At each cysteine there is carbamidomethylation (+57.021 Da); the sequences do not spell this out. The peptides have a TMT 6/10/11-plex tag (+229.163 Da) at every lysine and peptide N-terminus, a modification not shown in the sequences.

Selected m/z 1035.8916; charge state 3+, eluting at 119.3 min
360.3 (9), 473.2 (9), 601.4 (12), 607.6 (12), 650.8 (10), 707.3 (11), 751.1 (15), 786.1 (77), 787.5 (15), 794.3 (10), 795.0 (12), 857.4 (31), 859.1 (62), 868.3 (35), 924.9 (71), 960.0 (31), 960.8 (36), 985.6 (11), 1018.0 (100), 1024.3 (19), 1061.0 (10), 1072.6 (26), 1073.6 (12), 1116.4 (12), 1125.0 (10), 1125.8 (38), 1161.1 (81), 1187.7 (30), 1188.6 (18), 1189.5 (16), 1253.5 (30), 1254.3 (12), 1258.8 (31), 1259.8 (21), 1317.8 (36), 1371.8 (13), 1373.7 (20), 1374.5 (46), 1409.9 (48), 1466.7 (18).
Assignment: KEEATPVSLSSFLADSQAGQQLANR
Conf.: 99%
Elemental formula: C128[13C]8H223N35[15N]2O45
Calculated mass: 3104.6508 Da
Error: +0.7 ppm
Intensity explained: 60%
Protein: Hyaluronan/mRNA-binding protein domain-containing protein (PAPYR_10430, A0ABQ8U5Z8)
Taxon: Paratrimastix pyriformis
Neutral mass: 3104.653 Da
Residues whose order the peaks leave open: K1-V7, S10-F12, A18-Q20, A23-N24
Identified fragments: 1018.0 [b15++], 924.9 [b13++], 859.1 [b12-H2O++], 868.3 [b12++], 960.0 [b14++], 1258.8 [y12], 857.4 [y8], 1253.5 [b20++], 1187.7 [y11], 1072.6 [y10], 1259.8 [y12 isotope], 1373.7 [b22++], 1188.6 [y11 isotope], 1466.7 [b24++], 751.1 [b10++ or y14-H2O++], 1371.8 [y13], 1116.4 [b17-H2O++], 601.4 [y5], 607.6 [b7++], 1073.6 [y10 isotope], 985.6 [y9], 707.3 [b9++], 1125.0 [b17++], 650.8 [b8++], 1061.0 [b16++], 360.3 [y3], 473.2 [y4]

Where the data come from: In terms of species, the sample is from Paratrimastix pyriformis. Sample conditions: material: cells; tmt channels: differential centrifugation subcellular fractions (LOPIT). Peptides were produced with trypsin as the protease. Fragmentation by CID; spectra measured on Orbitrap Fusion. Low-resolution MS/MS; allow 0.5 m/z on fragment masses.